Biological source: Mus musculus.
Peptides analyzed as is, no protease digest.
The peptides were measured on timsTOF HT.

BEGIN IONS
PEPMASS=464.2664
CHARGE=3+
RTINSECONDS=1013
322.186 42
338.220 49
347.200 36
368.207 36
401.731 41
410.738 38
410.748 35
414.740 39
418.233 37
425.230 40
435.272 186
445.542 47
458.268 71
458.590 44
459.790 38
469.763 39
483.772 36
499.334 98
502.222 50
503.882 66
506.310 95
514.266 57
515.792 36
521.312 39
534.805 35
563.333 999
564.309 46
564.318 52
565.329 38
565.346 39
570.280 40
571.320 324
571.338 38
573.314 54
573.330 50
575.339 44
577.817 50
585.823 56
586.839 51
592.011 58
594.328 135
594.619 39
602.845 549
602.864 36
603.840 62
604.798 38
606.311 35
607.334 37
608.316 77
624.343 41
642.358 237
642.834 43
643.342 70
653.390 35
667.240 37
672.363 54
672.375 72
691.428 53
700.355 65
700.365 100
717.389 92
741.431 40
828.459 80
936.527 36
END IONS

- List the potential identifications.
    SVLRDEKGALFR: 99%

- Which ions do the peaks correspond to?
  y2	322.186
y7-H2O(2+)	401.731
y7(2+)	410.738
y3	435.272
p-H2O(3+)	458.268
p-NH3(3+)	458.590
b9-H2O(2+)	469.763
y4	506.310
int LRDE	514.266
y5	563.333
b5	571.320
y10-NH3(2+)	594.328
y10(2+)	602.845
y6	691.428
b6	700.365
b7	828.459

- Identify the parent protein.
  Acyl-coenzyme A thioesterase 1 (Acot1, O55137), residues 36 to 47; the same sequence is also encoded elsewhere (other genes: 3).

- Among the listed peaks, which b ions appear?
  b5, b6 and b7.